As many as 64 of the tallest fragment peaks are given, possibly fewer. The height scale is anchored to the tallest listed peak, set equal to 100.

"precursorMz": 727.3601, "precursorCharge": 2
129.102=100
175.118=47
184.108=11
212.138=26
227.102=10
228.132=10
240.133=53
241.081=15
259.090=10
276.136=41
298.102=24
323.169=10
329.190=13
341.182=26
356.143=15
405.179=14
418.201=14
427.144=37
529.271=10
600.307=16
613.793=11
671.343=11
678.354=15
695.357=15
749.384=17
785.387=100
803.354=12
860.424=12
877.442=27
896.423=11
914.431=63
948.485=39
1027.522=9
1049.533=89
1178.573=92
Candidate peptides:
1) M(+15.99)KETAQAFLGADR, 99%
Mods: oxidation on M1; Molecular formula: C61H100N18O21S; Cleavages seen: 8 of 12; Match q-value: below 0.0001; Source protein: Uncharacterized protein (CHLRE_08g372100v5, A8JEU4); Protein positions: 129-141; Species: Chlamydomonas reinhardtii; Observed mass: 1452.706 Da; Order taken from the database: M1-K2, F8-L9, G10-D12
Marked peaks: 175.118 [y1] | 212.138 [b2-64] | 276.136 [b2] | 341.182 [b3-64] | 405.179 [b3] | 418.201 [y4] | 678.354 [y6] | 695.357 [p-64(2+)] | 749.384 [y7] | 860.424 [y8-17] | 877.442 [y8] | 948.485 [y9] | 1049.533 [y10] | 1178.573 [y11]

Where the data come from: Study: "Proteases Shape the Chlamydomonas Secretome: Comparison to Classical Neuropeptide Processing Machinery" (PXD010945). Taxon: Chlamydomonas reinhardtii. Sample conditions: material: soluble secretome of mating gametes; extract: SDS-PAGE gel slice, tryptic digest. Protease for the digest: trypsin. The mass spectrometer was Orbitrap Fusion.